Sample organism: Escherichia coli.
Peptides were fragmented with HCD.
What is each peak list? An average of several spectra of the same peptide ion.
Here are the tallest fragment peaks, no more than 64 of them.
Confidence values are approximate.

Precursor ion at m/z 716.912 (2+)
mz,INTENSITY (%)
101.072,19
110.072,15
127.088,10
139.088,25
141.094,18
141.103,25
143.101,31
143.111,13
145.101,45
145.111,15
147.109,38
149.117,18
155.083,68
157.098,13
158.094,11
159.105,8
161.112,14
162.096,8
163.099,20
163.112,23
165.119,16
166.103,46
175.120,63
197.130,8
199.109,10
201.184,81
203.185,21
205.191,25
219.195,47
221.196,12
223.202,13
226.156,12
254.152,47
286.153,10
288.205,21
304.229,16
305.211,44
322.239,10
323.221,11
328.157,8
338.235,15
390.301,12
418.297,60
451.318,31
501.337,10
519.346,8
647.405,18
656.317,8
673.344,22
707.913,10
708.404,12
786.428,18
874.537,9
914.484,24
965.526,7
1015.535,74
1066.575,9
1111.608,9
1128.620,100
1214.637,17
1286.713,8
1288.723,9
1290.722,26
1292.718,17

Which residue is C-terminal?
The residue is arginine (R).

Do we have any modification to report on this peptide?
Yes, namely an iTRAQ 8-plex tag on the N-terminus.

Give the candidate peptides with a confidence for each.
- [iTRAQ8plex]-LTQLNQQQR, 0.99

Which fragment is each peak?
y1 +R: 175.120
y5: 673.344
y6 +L: 786.428
y7 +Q: 914.484
y8 +T: 1015.535
b1 +[iTRAQ8plex]-L: 418.297
b2 +T: 519.346
b3 +Q: 647.405
b5 +LN: 874.537
y1-NH3: 158.094
y2-NH3: 286.153
y5-NH3: 656.317
b2-H2O: 501.337
a1: 390.301
parent-H2O++: 707.913
parent-NH3++: 708.404
Imm-Q: 101.072
intact tag: 305.211

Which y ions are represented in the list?
y1, y5, y6, y7 and y8.